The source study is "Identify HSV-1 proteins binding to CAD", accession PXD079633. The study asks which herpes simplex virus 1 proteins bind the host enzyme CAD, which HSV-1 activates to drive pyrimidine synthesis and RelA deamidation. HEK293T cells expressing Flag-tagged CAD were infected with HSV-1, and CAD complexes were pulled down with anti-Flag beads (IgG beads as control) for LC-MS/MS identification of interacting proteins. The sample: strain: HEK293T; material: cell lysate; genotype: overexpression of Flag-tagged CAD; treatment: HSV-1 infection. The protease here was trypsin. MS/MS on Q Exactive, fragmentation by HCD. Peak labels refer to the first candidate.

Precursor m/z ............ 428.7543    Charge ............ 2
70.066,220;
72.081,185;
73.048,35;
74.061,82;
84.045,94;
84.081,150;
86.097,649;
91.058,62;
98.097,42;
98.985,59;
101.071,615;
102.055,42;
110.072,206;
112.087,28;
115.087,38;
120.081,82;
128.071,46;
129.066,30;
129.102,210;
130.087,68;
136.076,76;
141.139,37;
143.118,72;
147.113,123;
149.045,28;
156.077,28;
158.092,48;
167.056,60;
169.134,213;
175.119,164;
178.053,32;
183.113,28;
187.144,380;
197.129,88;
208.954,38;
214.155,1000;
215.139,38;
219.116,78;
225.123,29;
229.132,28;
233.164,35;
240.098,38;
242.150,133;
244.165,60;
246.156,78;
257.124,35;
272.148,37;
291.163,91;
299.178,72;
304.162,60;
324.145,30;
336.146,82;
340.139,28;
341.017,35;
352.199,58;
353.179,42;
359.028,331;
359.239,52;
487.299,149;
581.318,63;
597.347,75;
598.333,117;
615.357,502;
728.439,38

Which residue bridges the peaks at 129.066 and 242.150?
The gap is 113.084, which matches leucine or isoleucine (L/I), residue mass 113.084.

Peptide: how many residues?
The peptide is 7 residues long.

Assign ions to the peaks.
175.119	y1 +R
246.156	y2 +A
359.239	y3 +L
487.299	y4 +Q
615.357	y5 +Q
728.439	y6 +I
129.066	b1 +(cam)-A
242.150	b2 +I
158.092	y1-NH3
229.132	y2-NH3
598.333	y5-NH3
352.199	b3-H2O
353.179	b3-NH3
101.071	a1
214.155	a2
257.124	int QQ
84.045	immonium Q-NH3
86.097	immonium L/I
112.087	immonium R-NH3

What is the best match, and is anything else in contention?
(cam)-AIQQLAR
Est. probability: 0.90

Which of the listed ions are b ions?
b1 and b2.